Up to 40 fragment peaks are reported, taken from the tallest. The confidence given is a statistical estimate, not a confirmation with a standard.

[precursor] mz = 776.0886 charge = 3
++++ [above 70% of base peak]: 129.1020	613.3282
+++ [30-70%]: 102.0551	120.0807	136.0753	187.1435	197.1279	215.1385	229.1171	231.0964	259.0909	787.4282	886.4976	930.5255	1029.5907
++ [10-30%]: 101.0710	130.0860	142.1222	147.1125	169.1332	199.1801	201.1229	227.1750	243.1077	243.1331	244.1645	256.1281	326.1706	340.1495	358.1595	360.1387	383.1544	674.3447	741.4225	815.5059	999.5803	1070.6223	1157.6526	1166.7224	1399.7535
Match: LTEEVELLNQQVDELANLKK - 90%
Modifications: none; Monoisotopic mass: 2325.2428 Da; Error: +0.5 ppm; Share of listed intensity explained: 44%; Backbone bonds with an ion: 7 of 19; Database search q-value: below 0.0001; Protein: Protein bicaudal D (BicD, P16568)
What each peak is: [(101.0710, "immonium Q"), (102.0551, "immonium E"), (129.1020, "y1-H2O"), (130.0860, "y1-NH3"), (147.1125, "y1"), (187.1435, "a2"), (197.1279, "b2-H2O"), (215.1385, "b2"), (326.1706, "b3-H2O"), (340.1495, "int(EEV-H2O)"), (358.1595, "int(EEV)"), (360.1387, "int(TEE)"), (815.5059, "y7"), (930.5255, "y8"), (1029.5907, "y9"), (1157.6526, "y10"), (1399.7535, "y12")]

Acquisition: The sample under study is from Drosophila melanogaster. Proteins were digested with trypsin. Fragmentation was carried out by HCD, with Q Exactive as the instrument.